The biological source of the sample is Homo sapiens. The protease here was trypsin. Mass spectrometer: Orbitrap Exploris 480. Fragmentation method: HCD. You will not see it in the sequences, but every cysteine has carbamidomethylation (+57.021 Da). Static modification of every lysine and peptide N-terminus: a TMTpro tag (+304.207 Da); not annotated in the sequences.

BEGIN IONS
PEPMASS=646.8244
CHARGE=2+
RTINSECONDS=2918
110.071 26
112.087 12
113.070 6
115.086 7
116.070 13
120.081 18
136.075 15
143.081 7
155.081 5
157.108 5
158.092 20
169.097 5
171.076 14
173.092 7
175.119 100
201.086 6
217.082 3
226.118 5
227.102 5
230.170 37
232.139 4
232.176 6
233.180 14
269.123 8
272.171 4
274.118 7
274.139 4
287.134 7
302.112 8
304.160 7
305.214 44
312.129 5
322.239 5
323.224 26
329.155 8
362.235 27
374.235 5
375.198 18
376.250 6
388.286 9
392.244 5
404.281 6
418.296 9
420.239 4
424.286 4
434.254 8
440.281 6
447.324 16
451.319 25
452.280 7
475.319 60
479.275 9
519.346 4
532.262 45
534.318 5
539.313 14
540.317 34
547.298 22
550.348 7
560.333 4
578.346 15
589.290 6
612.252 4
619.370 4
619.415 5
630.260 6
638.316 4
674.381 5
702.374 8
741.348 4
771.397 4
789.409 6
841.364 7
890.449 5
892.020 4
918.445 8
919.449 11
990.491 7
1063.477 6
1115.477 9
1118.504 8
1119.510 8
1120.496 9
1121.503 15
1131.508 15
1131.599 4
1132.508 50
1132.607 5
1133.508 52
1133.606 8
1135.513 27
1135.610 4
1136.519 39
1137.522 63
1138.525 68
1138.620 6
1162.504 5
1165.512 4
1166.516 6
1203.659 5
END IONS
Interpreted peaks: 175.119 -> y1+ +R; 304.160 -> y2+ +E; 375.198 -> y3+ +A; 841.364 -> y7+; 452.280 -> b1+ +F; 539.313 -> b2+ +S; 702.374 -> b3+ +Y; 789.409 -> b4+ +S; 918.445 -> b5+ +E; 157.108 -> y1-H2O+; 158.092 -> y1-NH3+; 287.134 -> y2-NH3+; 771.397 -> b4-H2O+; 424.286 -> a1+; 674.381 -> a3+; 890.449 -> a5+; 638.316 -> parent-NH3++; 112.087 -> imm(R-NH3); 120.081 -> imm(F); 136.075 -> imm(Y); 305.214 -> intact tag
Proposed peptide: FSYSEAER
How sure: 99%
Runners-up: none
PTMs: only the fixed ones | Molecular formula: C51[13C]7H86N12[15N]2O19 | Monoisotopic mass: 1291.6369 Da | Backbone bonds with an ion: 7 of 7 | Measured neutral mass: 1291.634 Da